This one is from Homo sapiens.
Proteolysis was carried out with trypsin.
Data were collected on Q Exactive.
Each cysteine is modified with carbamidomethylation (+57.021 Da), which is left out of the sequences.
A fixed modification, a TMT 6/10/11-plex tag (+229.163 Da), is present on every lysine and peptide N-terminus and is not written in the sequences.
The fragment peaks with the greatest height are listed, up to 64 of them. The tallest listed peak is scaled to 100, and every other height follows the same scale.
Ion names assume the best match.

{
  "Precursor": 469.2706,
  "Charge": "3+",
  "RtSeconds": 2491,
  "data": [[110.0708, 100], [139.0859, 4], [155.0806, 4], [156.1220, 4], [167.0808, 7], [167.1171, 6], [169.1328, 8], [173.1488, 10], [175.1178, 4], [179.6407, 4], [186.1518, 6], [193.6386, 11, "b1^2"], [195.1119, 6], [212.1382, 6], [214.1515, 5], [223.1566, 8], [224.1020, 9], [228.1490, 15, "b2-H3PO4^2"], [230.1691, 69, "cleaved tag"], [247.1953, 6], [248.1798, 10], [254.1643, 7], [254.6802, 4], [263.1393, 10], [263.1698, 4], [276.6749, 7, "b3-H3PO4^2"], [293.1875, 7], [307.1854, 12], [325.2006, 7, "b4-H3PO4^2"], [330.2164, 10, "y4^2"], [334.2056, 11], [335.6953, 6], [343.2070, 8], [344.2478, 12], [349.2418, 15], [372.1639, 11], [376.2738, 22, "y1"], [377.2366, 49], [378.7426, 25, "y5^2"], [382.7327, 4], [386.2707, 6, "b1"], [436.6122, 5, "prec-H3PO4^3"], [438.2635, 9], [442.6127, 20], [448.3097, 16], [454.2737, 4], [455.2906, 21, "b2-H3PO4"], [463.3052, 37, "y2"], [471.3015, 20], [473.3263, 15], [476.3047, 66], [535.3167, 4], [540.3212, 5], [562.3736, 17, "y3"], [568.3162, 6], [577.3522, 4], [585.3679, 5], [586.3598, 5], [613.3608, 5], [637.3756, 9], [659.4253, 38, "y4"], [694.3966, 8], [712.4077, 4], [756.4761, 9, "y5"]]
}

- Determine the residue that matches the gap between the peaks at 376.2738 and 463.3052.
  Here the gap is 87.0314, a match for serine (S) with its residue mass of 87.0320.

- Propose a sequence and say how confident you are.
  #1 RS[Phospho]PPPVSK: very strong